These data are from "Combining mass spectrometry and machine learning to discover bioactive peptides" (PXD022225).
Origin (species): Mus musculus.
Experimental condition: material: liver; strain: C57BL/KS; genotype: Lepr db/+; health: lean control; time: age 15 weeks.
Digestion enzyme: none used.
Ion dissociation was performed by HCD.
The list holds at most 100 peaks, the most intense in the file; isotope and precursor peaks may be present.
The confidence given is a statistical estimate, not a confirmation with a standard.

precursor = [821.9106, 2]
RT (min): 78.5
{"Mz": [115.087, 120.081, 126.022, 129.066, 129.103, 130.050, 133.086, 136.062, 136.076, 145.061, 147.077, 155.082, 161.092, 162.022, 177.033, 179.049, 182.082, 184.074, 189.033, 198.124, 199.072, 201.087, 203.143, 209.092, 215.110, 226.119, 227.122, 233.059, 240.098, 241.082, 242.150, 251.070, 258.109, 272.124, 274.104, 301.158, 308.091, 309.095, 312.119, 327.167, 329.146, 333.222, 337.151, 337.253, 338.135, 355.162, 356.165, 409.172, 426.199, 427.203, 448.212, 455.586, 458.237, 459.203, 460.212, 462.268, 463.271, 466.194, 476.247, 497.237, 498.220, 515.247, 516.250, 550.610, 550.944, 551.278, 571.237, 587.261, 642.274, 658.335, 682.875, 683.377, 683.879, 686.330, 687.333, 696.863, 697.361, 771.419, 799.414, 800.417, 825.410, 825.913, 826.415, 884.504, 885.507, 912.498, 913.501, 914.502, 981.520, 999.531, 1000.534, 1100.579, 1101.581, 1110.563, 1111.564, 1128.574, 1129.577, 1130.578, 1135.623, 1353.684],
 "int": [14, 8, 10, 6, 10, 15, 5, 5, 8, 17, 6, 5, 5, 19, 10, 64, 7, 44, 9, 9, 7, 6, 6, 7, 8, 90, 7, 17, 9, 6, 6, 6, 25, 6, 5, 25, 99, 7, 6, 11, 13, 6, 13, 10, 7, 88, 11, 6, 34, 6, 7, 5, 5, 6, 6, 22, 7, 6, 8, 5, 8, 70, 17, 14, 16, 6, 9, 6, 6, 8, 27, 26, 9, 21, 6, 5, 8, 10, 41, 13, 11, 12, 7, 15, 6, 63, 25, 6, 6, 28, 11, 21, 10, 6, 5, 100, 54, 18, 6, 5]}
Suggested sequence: [+42.0106]-MERQVLLSEPQEAA
Confidence: 99%
Mods: acetylation on the N-terminus
Theoretical neutral mass: 1641.8032 Da
Share of listed intensity explained: 47%
Protein match: Acylamino-acid-releasing enzyme (Apeh, Q8R146)
Residues: 1-14
Organism: Mus musculus
Precursor neutral mass: 1641.807 Da
Order taken from the database: M1-R3, P10-Q11
Assigned peaks:
161.092  y2
272.124  y3-18
329.146  internal QEA
337.151  internal EPQ-18
355.162  internal EPQ
356.165  internal EPQ M+1
426.199  internal PQEA
427.203  internal PQEA M+1
459.203  b3
497.237  y5-18
498.220  y5-17
515.247  y5
516.250  y5 M+1
587.261  b4
658.335  a5
686.330  b5
687.333  b5 M+1
771.419  a6
799.414  b6
800.417  b6 M+1
884.504  a7
885.507  a7 M+1
912.498  b7
913.501  b7 M+1
914.502  b7 M+2
981.520  b8-18
999.531  b8
1000.534  b8 M+1
1100.579  a9
1101.581  a9 M+1
1110.563  b9-18
1111.564  b9-18 M+1
1128.574  b9
1129.577  b9 M+1
1130.578  b9 M+2
1353.684  b11